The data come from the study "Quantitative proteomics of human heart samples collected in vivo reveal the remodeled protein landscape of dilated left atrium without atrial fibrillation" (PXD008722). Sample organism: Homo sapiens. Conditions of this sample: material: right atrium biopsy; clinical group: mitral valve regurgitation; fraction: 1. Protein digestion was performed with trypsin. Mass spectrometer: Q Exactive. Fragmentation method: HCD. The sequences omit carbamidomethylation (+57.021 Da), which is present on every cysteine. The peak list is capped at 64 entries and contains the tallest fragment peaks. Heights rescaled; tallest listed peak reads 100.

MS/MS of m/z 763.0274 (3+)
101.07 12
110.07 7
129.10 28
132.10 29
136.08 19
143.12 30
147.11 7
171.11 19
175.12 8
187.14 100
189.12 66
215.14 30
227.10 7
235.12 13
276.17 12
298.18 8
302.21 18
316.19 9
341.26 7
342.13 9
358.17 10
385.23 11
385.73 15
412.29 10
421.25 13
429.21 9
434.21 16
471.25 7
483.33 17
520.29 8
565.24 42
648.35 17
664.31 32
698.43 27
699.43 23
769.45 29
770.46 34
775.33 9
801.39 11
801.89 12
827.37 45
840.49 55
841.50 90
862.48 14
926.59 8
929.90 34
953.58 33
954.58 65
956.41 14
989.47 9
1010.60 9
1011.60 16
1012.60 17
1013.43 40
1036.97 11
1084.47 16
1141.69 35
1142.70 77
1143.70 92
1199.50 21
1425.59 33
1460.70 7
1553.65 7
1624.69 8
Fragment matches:
mz,ion
187.14,a2
827.37,y6
565.24,y4
1013.43,y8
929.90,y16^2
1425.59,y12
664.31,y5
215.14,b2
1199.50,y10
136.08,imm. Y
434.21,int. PHAQ
1084.47,y9
862.48,b8
956.41,y7
101.07,imm. Q
276.17,y2
1036.97,y18^2
316.19,b3
342.13,int. PED
298.18,b3-H2O
1624.69,y14
175.12,y1
110.07,imm. H
1460.70,b14
1553.65,y13
Possible identities:
1. TLTLPHAQPEDAGEYVCETR (99%)
Elemental formula: C97H151N27O35S | Mass error: +0.7 ppm | Intensity explained: 36% | Bonds covered: 15 of 19 | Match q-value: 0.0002 | Organism: Homo sapiens